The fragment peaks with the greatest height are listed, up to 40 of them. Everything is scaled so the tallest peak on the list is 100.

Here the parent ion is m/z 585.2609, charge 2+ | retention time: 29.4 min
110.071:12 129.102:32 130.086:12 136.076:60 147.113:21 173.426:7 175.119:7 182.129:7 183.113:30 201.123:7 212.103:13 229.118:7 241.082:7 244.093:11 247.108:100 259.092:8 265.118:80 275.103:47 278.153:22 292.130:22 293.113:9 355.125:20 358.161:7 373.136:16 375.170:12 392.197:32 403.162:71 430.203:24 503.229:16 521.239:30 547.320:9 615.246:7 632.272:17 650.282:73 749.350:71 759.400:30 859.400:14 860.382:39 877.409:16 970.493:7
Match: EYQVEENMK
Reliability: 0.99
Error: +0.2 ppm; Explained intensity: 78%; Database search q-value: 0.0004; Observed mass: 1168.507 Da
Annotation: a2 (265.118), y5 (650.282), y6 (749.350), b3-H2O (403.162), imm Y (136.076), b2-H2O (275.103), y7-NH3 (860.382), y3 (392.197), y1-H2O (129.102), y4 (521.239), y7-H2O²⁺ (430.203), int(YQ) (292.130), y2 (278.153), y1 (147.113), int(EEN-H2O) (355.125), y5-H2O (632.272), y4-H2O (503.229), int(EEN) (373.136), y7 (877.409), y7-H2O (859.400), y1-NH3 (130.086), y3-NH3 (375.170), int(EN) (244.093), b2 (293.113), int(EE) (259.092), int(EE-H2O) (241.082), int(VE-CO) (201.123), int(VE) (229.118), int(VEE) (358.161)

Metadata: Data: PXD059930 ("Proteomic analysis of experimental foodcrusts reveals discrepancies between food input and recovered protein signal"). Proteolysis: trypsin. The instrument was Orbitrap Fusion, and the fragmentation method was HCD.